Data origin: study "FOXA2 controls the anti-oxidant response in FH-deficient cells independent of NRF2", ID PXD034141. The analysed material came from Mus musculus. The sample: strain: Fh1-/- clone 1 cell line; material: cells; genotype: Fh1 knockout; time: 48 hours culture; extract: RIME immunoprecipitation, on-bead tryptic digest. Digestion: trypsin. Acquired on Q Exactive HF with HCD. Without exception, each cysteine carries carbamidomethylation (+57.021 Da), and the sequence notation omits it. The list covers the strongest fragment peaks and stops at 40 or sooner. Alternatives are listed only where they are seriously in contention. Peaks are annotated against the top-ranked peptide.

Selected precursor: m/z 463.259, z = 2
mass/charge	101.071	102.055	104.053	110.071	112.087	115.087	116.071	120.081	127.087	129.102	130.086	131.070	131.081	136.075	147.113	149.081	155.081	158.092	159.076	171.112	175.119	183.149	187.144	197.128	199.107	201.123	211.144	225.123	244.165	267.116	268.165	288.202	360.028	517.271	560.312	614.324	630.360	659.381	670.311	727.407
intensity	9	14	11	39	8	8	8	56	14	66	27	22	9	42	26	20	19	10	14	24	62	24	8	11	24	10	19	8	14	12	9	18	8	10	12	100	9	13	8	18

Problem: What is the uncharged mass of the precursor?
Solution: Neutral mass = 2 × (m/z − 1.00728) = 924.503 Da.

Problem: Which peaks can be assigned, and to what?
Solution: 175.119 = y1+, 517.271 = y4+, 614.324 = y5+, 727.407 = y6+, 199.107 = b2+, 158.092 = y1-NH3+, 171.112 = a2+, 112.087 = immonium R-NH3

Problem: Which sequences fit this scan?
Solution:
1. TPLPNIDR [99%]

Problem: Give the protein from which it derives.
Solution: RNA-binding protein NOB1 (Nob1, Q8BW10), residues 163 to 170.

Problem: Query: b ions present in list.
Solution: b2.

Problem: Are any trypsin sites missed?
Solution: No.

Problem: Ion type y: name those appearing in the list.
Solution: y1, y4, y5 and y6.